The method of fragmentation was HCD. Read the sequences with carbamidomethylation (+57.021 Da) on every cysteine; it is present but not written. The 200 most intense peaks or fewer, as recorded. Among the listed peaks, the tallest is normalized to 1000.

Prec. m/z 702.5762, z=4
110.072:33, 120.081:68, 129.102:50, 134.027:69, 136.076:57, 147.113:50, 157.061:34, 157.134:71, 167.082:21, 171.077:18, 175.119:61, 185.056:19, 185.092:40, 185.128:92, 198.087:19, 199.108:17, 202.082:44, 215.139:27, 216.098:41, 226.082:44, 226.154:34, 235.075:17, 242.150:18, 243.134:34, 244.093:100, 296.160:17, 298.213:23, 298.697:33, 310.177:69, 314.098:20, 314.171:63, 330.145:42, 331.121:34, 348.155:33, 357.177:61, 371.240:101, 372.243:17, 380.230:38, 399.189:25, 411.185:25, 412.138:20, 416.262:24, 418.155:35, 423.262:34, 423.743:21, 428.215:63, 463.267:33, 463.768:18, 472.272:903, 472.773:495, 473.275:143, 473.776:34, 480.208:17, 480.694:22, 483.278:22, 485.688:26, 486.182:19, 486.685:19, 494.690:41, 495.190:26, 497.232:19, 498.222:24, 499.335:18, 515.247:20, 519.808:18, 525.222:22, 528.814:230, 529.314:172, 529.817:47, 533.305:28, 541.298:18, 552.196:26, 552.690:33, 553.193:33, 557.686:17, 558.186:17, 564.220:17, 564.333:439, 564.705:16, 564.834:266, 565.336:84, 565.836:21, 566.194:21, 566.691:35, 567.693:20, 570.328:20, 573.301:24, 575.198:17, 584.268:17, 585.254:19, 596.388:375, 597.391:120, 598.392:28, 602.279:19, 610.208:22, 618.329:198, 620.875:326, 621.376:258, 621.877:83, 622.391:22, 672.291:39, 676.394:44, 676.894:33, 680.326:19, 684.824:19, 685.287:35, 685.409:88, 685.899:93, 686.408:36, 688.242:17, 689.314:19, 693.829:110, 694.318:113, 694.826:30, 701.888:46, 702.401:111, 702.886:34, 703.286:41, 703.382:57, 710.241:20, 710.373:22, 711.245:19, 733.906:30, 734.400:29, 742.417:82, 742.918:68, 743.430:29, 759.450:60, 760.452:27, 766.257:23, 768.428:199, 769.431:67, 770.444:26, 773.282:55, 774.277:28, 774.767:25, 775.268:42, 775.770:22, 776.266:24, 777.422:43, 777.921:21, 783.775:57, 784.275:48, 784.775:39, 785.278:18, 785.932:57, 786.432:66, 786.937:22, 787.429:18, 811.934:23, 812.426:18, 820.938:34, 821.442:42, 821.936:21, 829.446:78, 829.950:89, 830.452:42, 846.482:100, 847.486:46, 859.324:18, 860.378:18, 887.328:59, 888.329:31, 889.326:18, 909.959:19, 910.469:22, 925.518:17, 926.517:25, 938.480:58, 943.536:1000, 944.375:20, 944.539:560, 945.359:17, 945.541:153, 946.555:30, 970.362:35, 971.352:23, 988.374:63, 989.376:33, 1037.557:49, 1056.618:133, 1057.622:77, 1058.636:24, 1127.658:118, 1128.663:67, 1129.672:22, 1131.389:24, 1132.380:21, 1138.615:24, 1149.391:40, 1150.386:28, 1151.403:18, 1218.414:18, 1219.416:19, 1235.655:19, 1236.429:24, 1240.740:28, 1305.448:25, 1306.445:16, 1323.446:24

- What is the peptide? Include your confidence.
  #1 CGHIFCNTCSSNELALPSYPKPVR 90%

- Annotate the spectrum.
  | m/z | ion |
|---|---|
| 110.07 | immonium H |
| 120.08 | immonium F |
| 136.08 | immonium Y |
| 157.13 | int LA-CO |
| 167.08 | int PS-H2O |
| 175.12 | y1 |
| 185.09 | int PS |
| 185.13 | int LA |
| 198.09 | int NT-H2O |
| 202.08 | int SN |
| 215.14 | int EL-CO |
| 216.10 | int NT |
| 226.08 | int NE-H2O |
| 226.15 | int PK |
| 243.13 | int EL |
| 244.09 | int NE |
| 296.16 | int ELA-H2O |
| 298.21 | int LAL |
| 298.70 | y5++ |
| 314.17 | int ELA |
| 330.15 | int PSY-H2O |
| 348.16 | int PSY |
| 357.18 | int NEL |
| 371.24 | y3 |
| 372.24 | y3 isotope |
| 380.23 | y6++ |
| 418.16 | int SSNE |
| 423.74 | y7++ |
| 428.22 | int NELA |
| 463.27 | y8-H2O++ |
| 463.77 | y8-H2O++ isotope |
| 472.27 | y8++ |
| 472.77 | y8++ isotope |
| 473.28 | y8++ 2nd isotope |
| 473.78 | y8++ 3rd isotope |
| 499.34 | y4 |
| 519.81 | y9-H2O++ |
| 528.81 | y9++ |
| 529.31 | y9++ isotope |
| 529.82 | y9++ 2nd isotope |
| 564.33 | y10++ |
| 564.83 | y10++ isotope |
| 565.34 | y10++ 2nd isotope |
| 565.84 | y10++ 3rd isotope |
| 573.30 | int PSYPK |
| 596.39 | y5 |
| 597.39 | y5 isotope |
| 598.39 | y5 2nd isotope |
| 620.88 | y11++ |
| 621.38 | y11++ isotope |
| 621.88 | y11++ 2nd isotope |
| 676.39 | y12-H2O++ |
| 676.89 | y12-H2O++ isotope |
| 733.91 | y13-NH3++ |
| 742.42 | y13++ |
| 742.92 | y13++ isotope |
| 759.45 | y6 |
| 760.45 | y6 isotope |
| 777.42 | y14-NH3++ |
| 777.92 | y14-NH3++ isotope |
| 785.93 | y14++ |
| 786.43 | y14++ isotope |
| 786.94 | y14++ 2nd isotope |
| 820.94 | y15-NH3++ |
| 821.44 | y15-NH3++ isotope |
| 829.45 | y15++ |
| 829.95 | y15++ isotope |
| 830.45 | y15++ 2nd isotope |
| 846.48 | y7 |
| 847.49 | y7 isotope |
| 925.52 | y8-H2O |
| 926.52 | y8-NH3 |
| 943.54 | y8 |
| 944.54 | y8 isotope |
| 945.54 | y8 2nd isotope |
| 1056.62 | y9 |
| 1057.62 | y9 isotope |
| 1127.66 | y10 |
| 1128.66 | y10 isotope |
| 1129.67 | y10 2nd isotope |
| 1240.74 | y11 |

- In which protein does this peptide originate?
  RUN and FYVE domain-containing protein 1 (RUFY1, Q96T51), residues 667 to 690.

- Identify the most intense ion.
  m/z 943.536 is due to y8, that is, the last 8 residues (PSYPKPVR), charge 1+.

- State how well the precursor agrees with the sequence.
  The mass error is -8.3 ppm, as the calculated m/z is 702.5820.